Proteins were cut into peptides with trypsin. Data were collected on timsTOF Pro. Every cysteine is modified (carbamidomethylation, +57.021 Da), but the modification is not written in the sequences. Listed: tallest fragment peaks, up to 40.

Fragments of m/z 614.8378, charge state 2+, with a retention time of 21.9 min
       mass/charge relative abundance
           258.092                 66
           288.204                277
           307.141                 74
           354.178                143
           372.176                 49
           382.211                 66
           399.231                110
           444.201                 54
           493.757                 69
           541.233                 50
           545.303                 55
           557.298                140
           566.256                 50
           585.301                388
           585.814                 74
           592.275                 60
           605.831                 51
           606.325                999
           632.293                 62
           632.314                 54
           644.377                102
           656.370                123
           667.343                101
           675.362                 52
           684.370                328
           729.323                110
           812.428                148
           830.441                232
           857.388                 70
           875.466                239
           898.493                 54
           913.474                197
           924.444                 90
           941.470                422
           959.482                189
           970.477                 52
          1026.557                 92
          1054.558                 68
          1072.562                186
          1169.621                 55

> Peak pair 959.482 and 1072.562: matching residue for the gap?
The match is leucine or isoleucine (L/I): gap 113.080, residue mass 113.084.

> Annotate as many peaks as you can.
m/z 288.204: y2 +LR
m/z 545.303: y4 +QE
m/z 644.377: y5 +V
m/z 830.441: y7 +GE
m/z 959.482: y8 +E
m/z 1072.562: y9 +L
m/z 585.301: b5
m/z 684.370: b6 +V
m/z 812.428: b7 +Q
m/z 941.470: b8 +E
m/z 1054.558: b9 +L
m/z 382.211: b3-NH3
m/z 667.343: b6-NH3
m/z 924.444: b8-NH3
m/z 656.370: a6
m/z 913.474: a8
m/z 1026.557: a9
m/z 605.831: p-H2O^2
m/z 606.325: p-NH3^2

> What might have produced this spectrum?
#1 RLEGEVQELR [0.99]

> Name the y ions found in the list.
y2, y4, y5, y7, y8 and y9.